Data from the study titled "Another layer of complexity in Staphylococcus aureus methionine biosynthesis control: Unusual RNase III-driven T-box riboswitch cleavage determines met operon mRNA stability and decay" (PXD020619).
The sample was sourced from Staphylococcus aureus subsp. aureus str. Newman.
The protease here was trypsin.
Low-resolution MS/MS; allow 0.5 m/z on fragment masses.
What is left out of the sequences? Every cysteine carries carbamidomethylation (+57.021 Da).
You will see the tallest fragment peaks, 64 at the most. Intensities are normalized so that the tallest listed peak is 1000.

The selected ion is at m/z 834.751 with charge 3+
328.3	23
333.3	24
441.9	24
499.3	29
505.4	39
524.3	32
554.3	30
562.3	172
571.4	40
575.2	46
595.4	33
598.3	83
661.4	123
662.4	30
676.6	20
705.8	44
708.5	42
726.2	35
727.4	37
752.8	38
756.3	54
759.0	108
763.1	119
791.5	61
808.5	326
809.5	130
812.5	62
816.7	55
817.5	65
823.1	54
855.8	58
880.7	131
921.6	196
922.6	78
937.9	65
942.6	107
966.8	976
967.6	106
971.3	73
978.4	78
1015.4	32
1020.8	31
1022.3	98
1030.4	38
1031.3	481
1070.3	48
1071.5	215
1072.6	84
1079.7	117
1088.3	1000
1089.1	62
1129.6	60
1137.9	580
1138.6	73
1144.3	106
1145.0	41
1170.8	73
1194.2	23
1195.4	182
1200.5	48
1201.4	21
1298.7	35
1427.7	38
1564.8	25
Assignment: LDVNEGDTFTFDKVLFVGGDSVK - confident, 99%
Modified residues: none | Bonds covered: 15 of 22 | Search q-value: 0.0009 | Taxon: Staphylococcus aureus | Neutral mass: 2501.231 Da | Residues the ladder does not order: G6-D7, T8-F9, F11-D12, V14-L15, G19-D20, S21-K23
Interpreted peaks:
b3	328.3
y3	333.3
y5	505.4
b5-NH3	554.3
y6	562.3
b5	571.4
y11^2+	575.2
y7	661.4
y7 iso1	662.4
y13^2+	705.8
y14^2+	756.3
y21^3+	759.0
y8	808.5
y8 iso1	809.5
y16^2+	880.7
y9 or b16^2+	921.6
y18^2+	966.8
b17^2+	971.3
y10	1020.8
y19-H2O^2+ or y19-NH3^2+	1022.3
y19^2+	1031.3
y20^2+	1088.3
y21^2+	1137.9
y22^2+	1195.4